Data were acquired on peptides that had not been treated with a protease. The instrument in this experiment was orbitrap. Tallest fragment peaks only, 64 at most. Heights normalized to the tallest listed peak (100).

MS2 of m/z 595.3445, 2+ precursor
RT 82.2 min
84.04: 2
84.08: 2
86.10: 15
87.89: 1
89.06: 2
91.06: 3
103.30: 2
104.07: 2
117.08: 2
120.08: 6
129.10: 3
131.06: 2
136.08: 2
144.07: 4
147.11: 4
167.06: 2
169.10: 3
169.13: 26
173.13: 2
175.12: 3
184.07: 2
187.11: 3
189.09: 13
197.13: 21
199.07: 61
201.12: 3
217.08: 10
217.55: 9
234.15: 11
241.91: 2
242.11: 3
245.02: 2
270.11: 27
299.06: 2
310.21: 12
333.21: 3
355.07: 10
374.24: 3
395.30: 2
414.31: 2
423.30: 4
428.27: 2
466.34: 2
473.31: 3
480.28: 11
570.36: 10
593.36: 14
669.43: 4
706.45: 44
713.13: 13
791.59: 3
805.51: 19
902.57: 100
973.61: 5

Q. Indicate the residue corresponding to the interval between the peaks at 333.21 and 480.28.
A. Observed 147.07, residue mass 147.07, matched to phenylalanine (F).

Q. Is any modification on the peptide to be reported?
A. Nope.

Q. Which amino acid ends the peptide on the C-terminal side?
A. Lysine (K)

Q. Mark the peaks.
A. y1 (147.11), y2 (234.15), y3 (333.21), y4 (480.28), y5 (593.36), y6 (706.45), y7 (805.51), y8 (902.57), y9 (973.61), b2 (217.08), y1-H2O (129.10), b2-H2O (199.07), b3-H2O (270.11), a2 (189.09), internal-AP (169.10), internal-PV-CO (169.13), internal-VS (187.11), internal-PV (197.13), internal-PVI (310.21), internal-IIF (374.24), internal-PVII (423.30), internal-VIIF (473.31), internal-PVIIF (570.36), internal-PVIIFV (669.43), imm(K-NH3) (84.08), imm(L/I) (86.10), imm(F) (120.08)

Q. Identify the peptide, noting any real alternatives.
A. DTAPVIIFVSK (confidence 0.99)

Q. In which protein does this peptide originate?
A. Elongation factor-like GTPase 1 (EFL1, Q7Z2Z2), residues 406 to 416.